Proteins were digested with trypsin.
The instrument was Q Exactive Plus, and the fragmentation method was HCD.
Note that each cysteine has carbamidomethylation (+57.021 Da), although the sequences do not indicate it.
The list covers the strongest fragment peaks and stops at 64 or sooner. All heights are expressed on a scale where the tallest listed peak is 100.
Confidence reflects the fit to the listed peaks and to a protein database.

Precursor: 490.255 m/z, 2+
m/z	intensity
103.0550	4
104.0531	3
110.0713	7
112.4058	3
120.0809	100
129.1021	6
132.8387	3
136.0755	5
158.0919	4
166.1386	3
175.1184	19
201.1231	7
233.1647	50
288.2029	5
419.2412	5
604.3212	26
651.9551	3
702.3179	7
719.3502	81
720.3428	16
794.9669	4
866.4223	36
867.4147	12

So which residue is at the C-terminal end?
It is arginine (R).

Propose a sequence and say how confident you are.
LFDNAMLR, probability 0.99

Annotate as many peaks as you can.
175.12 = y1 | 288.20 = y2 | 419.24 = y3 | 604.32 = y5 | 719.35 = y6 | 866.42 = y7 | 158.09 = y1-NH3 | 702.32 = y6-NH3 | 233.16 = a2 | 104.05 = immonium M | 120.08 = immonium F

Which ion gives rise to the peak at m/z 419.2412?
The ion at m/z 419.2412 is y3, corresponding to the last 3 residues (MLR), charge 1+.